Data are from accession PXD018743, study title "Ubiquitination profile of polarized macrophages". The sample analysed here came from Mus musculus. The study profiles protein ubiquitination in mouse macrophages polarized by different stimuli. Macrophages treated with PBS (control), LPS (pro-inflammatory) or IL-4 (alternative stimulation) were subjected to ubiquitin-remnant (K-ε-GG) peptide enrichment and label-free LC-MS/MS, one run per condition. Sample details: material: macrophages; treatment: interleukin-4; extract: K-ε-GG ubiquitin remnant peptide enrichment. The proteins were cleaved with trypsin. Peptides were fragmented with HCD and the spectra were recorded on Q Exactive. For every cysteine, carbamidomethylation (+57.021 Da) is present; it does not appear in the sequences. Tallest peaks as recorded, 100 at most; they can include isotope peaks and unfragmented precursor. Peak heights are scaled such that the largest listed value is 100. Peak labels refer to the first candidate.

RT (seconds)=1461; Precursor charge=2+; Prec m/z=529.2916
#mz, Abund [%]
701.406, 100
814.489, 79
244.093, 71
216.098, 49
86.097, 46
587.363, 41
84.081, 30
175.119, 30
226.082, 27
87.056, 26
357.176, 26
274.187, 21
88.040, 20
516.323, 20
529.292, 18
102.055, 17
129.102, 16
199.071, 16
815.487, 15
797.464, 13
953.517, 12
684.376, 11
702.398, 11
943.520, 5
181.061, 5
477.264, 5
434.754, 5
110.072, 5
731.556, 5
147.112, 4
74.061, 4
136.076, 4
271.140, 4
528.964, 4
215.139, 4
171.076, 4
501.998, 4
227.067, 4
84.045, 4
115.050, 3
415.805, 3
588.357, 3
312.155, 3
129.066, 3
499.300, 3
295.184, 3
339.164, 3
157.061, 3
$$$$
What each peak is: [(175.119, "y1 +R"), (274.187, "y2 +V"), (516.323, "y3 +K(gg)"), (587.363, "y4 +A"), (701.406, "y5 +N"), (814.489, "y6 +L"), (943.520, "y7 +E"), (244.093, "b2 +NE"), (357.176, "b3 +L"), (499.300, "y3-NH3"), (684.376, "y5-NH3"), (797.464, "y6-NH3"), (226.082, "b2-H2O"), (227.067, "b2-NH3"), (339.164, "b3-H2O"), (87.056, "a1"), (216.098, "a2"), (529.292, "precursor^2+"), (84.045, "E-H2O immonium"), (86.097, "L/I immonium"), (102.055, "E immonium"), (815.487, "y6 iso1")]
Hits:
1. NELNAK(gg)VR: firm
Elemental formula: C43H76N16O15
Intensity explained: 77%
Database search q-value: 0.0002
Source protein: 26S proteasome regulatory subunit 8 (Psmc5, P62196)
Taxon: Mus musculus